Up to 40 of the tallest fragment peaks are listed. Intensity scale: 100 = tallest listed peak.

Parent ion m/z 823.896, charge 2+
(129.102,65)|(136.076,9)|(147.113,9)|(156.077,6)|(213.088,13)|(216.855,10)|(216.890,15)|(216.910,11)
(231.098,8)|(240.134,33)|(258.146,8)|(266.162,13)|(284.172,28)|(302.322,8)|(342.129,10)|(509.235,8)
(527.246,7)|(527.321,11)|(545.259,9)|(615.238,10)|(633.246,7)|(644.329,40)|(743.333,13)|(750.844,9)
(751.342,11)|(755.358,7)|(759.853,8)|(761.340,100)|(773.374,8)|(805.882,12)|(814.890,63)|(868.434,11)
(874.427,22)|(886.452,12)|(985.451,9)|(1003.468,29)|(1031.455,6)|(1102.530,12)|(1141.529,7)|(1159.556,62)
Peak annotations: 129.102 -> y1-H2O; 136.076 -> imm(Y); 147.113 -> y1; 213.088 -> b2-H2O; 231.098 -> b2; 240.134 -> int EK-H2O; 258.146 -> int EK; 266.162 -> y2-H2O; 284.172 -> y2; 342.129 -> b3-H2O; 527.246 -> b5-H2O; 545.259 -> b5; 615.238 -> int PC[Carbamidomethyl]GYH; 644.329 -> b6; 750.844 -> b13++; 751.342 -> b13++ isotope; 755.358 -> b7-H2O; 761.340 -> y6; 773.374 -> b7; 814.890 -> prec-H2O++; 868.434 -> b8-H2O; 874.427 -> y7; 886.452 -> b8; 985.451 -> y8-H2O; 1003.468 -> y8; 1102.530 -> y9; 1159.556 -> y10
Ranked matches:
  ETEKGVEIPC[Carbamidomethyl]GYHK | 99%
Mods: carbamidomethylation on C10
Calculated monoisotopic mass: 1645.7770 Da
Share of listed intensity explained: 84%
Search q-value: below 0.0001

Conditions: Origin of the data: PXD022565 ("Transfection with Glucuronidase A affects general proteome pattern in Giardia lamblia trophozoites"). The origin of the sample is Giardia duodenalis assemblage B. Sample conditions: strain: WBC6; material: trophozoites; genotype: wild type (untransfected); medium: modified TYI-S-33. Enzyme used for proteolysis: trypsin. The instrument was Q Exactive HF, and the fragmentation method was HCD.